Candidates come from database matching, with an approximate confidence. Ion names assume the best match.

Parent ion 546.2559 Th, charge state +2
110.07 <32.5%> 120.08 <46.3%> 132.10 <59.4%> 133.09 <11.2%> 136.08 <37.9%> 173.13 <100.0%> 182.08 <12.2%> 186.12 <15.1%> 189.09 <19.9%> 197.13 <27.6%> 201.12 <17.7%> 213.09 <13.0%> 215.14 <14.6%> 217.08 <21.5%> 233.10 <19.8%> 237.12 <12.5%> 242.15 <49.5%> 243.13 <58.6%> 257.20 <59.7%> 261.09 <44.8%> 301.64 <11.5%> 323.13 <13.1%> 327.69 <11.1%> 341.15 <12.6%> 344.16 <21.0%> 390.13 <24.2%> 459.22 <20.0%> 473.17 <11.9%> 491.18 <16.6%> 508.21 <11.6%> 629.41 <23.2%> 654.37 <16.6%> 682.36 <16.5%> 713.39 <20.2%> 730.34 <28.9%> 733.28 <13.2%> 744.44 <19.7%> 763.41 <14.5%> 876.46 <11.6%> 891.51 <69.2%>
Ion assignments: 132.10: y1 +L; 261.09: b2 +ME; 390.13: b3 +E; 491.18: b4 +T; 733.28: b6 +QN; 242.15: y2-H2O; 243.13: y2-NH3; 473.17: b4-H2O; 233.10: a2; 344.16: TQN internal
Plausible peptides:
  MEETQNVQL	99%
Formula: C44H74N12O18S
Calculated mass: 1090.4965 Da
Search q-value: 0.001
Taxon: Homo sapiens
Observed mass: 1090.497 Da

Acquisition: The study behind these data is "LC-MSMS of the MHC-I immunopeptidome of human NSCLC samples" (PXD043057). The sample was sourced from Homo sapiens. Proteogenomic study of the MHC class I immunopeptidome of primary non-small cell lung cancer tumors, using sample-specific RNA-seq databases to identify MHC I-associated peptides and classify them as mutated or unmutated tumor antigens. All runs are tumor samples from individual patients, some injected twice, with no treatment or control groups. Sample details: material: lung tumor tissue; clinical group: non-small cell lung carcinoma; extract: MHC class I immunoprecipitation (W6/32), eluted peptides. The workflow contained no protease digestion step. Instrument for these spectra: orbitrap.